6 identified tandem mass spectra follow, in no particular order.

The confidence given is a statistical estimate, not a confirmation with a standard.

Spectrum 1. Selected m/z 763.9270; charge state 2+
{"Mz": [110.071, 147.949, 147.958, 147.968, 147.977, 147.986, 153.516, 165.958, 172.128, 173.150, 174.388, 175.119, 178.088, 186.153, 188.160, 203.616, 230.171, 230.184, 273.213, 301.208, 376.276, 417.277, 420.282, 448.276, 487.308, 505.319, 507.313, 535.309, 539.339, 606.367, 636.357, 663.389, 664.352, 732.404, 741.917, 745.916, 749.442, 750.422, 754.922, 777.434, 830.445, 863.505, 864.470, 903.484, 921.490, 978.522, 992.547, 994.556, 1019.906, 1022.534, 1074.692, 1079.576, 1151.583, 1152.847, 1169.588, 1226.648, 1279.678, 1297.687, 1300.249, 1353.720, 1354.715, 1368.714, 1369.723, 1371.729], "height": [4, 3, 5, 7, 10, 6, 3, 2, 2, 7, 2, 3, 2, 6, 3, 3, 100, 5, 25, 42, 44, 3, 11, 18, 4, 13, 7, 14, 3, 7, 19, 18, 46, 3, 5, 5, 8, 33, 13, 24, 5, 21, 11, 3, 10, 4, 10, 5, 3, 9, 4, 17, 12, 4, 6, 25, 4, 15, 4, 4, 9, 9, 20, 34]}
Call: [TMT6plex]-AFSELSGTEK[TMT6plex]
Conf.: 0.99
Explained intensity: 72%
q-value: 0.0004
Organism: Canis lupus
Observed mass: 1525.839 Da
Fragment annotation: {"230.171": "whole tag", "273.213": "a1", "301.208": "b1", "376.276": "y1", "420.282": "a2", "448.276": "b2", "487.308": "y2-H2O", "505.319": "y2", "507.313": "a3", "535.309": "b3", "606.367": "y3", "636.357": "a4", "663.389": "y4", "664.352": "b4", "732.404": "y5-H2O", "749.442": "a5", "750.422": "y5", "754.922": "precursor-H2O²⁺", "777.434": "b5", "863.505": "y6", "864.470": "b6", "903.484": "b7-H2O", "921.490": "b7", "992.547": "y7", "1022.534": "b8", "1079.576": "y8", "1151.583": "b9", "1226.648": "y9"}

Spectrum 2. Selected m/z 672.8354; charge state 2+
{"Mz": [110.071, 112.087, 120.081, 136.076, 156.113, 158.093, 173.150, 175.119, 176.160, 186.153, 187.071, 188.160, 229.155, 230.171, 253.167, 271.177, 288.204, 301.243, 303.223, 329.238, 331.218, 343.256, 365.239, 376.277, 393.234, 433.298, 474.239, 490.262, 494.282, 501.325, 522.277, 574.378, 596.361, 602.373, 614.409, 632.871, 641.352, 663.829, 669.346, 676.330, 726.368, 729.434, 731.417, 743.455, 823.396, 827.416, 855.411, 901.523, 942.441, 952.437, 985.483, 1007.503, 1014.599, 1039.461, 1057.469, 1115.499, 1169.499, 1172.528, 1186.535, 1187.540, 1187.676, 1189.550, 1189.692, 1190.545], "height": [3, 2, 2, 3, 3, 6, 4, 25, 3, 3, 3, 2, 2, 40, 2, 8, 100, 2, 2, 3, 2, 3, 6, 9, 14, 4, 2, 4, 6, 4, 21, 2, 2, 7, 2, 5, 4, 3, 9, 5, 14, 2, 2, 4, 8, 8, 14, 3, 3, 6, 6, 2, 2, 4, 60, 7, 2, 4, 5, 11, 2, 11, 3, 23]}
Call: [TMT6plex]-YEFGESDLR
Conf.: 0.99
Explained intensity: 71%
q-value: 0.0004
Organism: Canis lupus
Observed mass: 1343.656 Da
Fragment annotation: {"112.087": "imm R-NH3", "120.081": "imm F", "136.076": "imm Y", "158.093": "y1-NH3", "175.119": "y1", "187.071": "int. GE", "230.171": "whole tag", "271.177": "y2-NH3", "288.204": "y2", "365.239": "a1", "393.234": "b1", "490.262": "y4", "494.282": "a2", "522.277": "b2", "641.352": "a3", "663.829": "precursor-H2O²⁺", "669.346": "b3", "676.330": "y6", "726.368": "b4", "823.396": "y7", "827.416": "a5", "855.411": "b5", "942.441": "b6", "952.437": "y8", "1039.461": "b7-H2O", "1057.469": "b7"}

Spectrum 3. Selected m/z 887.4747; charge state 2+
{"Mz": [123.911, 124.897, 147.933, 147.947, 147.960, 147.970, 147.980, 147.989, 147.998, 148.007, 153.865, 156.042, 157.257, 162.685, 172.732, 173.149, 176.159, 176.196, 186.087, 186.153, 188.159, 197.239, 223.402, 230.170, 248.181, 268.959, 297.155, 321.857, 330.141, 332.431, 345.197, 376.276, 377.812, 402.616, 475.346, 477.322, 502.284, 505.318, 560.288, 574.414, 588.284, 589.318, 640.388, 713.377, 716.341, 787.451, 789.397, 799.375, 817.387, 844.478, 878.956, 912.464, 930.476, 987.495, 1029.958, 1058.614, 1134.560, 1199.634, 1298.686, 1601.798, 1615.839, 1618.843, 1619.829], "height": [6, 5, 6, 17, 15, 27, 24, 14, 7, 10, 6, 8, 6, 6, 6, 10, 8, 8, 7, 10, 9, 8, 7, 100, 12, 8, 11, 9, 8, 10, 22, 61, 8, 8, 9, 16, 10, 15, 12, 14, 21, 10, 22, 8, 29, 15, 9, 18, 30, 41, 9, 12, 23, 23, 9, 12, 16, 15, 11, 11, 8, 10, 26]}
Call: [TMT6plex]-DNEQTIGFYTK[TMT6plex]
Conf.: 0.99
Explained intensity: 53%
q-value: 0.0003
Organism: Canis lupus
Observed mass: 1772.935 Da
Fragment annotation: {"230.170": "whole tag", "345.197": "b1", "376.276": "y1", "477.322": "y2", "560.288": "a3", "588.284": "b3", "640.388": "y3", "716.341": "b4", "787.451": "y4", "789.397": "a5", "799.375": "b5-H2O", "817.387": "b5", "844.478": "y5", "878.956": "precursor-NH3²⁺", "912.464": "b6-H2O", "930.476": "b6", "987.495": "b7", "1058.614": "y7", "1134.560": "b8", "1298.686": "y9-NH3"}

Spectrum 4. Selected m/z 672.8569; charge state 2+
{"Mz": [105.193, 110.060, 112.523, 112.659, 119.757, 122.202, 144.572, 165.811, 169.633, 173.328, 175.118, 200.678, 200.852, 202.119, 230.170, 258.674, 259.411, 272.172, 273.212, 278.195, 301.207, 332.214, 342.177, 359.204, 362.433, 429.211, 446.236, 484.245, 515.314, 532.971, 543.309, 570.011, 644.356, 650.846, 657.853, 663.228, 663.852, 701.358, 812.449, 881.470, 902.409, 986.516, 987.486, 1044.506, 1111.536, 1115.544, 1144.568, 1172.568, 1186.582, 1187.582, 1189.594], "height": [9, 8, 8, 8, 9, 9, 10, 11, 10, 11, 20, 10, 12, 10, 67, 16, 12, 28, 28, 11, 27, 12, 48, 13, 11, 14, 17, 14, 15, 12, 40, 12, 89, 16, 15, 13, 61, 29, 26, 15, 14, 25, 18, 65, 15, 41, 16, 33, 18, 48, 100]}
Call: [TMT6plex]-AGGGATPASSPSR
Conf.: 0.99
Explained intensity: 52%
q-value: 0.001
Observed mass: 1343.699 Da
Fragment annotation: {"175.118": "y1", "230.170": "whole tag", "273.212": "a1", "301.207": "b1", "342.177": "y3-NH3", "359.204": "y3", "429.211": "y4-NH3", "446.236": "y4", "515.314": "a5", "543.309": "b5", "644.356": "b6", "663.852": "precursor-H2O²⁺", "701.358": "y7", "812.449": "b8", "881.470": "b9-H2O", "986.516": "b10", "987.486": "y11", "1044.506": "y12"}

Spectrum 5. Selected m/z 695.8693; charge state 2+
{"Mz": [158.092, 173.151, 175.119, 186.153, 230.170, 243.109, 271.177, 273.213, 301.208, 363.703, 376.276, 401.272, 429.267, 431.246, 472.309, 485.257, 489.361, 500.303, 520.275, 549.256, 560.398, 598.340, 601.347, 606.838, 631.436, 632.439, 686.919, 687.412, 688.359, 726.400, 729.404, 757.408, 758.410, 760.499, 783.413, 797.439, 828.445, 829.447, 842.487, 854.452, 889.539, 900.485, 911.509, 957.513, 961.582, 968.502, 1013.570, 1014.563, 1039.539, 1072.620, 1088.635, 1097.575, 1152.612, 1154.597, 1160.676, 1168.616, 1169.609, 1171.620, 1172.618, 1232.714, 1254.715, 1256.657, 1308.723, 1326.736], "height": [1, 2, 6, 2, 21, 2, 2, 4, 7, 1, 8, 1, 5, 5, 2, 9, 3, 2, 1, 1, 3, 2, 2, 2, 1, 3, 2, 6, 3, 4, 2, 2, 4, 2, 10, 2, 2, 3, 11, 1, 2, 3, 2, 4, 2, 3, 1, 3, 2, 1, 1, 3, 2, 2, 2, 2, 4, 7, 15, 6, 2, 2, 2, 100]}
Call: [TMT6plex]-GM[Oxidation]DLQAGNALR
Conf.: 0.90
Explained intensity: 23%
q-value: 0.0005
Observed mass: 1389.724 Da
Fragment annotation: {"158.092": "y1-NH3", "175.119": "y1", "230.170": "whole tag", "271.177": "y2-NH3", "485.257": "b3-CH4SO", "549.256": "b3", "598.340": "b4-CH4SO", "601.347": "y6", "726.400": "b5-CH4SO", "729.404": "y7", "797.439": "b6-CH4SO", "842.487": "y8", "957.513": "y9", "968.502": "b8-CH4SO", "1039.539": "b9-CH4SO"}

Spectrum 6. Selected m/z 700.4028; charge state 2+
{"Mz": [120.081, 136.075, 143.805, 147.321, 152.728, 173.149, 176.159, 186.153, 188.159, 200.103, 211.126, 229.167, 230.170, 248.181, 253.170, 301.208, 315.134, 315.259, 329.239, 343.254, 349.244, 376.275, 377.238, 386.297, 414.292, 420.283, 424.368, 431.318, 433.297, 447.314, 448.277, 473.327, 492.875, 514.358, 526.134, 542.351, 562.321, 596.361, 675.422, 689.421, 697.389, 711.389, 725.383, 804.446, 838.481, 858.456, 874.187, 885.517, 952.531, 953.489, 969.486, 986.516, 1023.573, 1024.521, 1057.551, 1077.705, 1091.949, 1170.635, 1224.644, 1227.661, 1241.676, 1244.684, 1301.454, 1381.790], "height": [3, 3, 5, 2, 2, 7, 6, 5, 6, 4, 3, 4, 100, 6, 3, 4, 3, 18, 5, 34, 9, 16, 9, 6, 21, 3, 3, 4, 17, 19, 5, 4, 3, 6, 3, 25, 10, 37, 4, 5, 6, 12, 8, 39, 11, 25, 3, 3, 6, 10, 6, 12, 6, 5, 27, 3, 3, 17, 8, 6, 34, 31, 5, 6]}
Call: [TMT6plex]-LAQFDYGK[TMT6plex]
Conf.: 0.99
Explained intensity: 58%
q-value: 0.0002
Organism: Canis lupus
Observed mass: 1398.791 Da
Fragment annotation: {"120.081": "imm F", "136.075": "imm Y", "200.103": "int. AQ", "230.170": "whole tag", "315.259": "a1", "343.254": "b1", "376.275": "y1", "386.297": "a2", "414.292": "b2", "433.297": "y2", "514.358": "a3", "542.351": "b3", "596.361": "y3", "689.421": "b4", "711.389": "y4", "804.446": "b5", "858.456": "y5", "969.486": "y6-NH3", "986.516": "y6", "1024.521": "b7", "1057.551": "y7"}

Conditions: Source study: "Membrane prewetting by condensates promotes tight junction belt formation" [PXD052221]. Sample: Canis lupus familiaris. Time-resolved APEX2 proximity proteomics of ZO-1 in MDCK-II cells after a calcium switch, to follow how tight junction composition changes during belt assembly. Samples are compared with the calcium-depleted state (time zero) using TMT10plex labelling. APEX2 biotin-phenol labelling, SP3 digestion with trypsin, TMT10plex labelling, high-pH fractionation into 6 fractions, nanoLC on Orbitrap Fusion Lumos, data-dependent acquisition. For digestion, trypsin was used. Spectra from Orbitrap Fusion Lumos.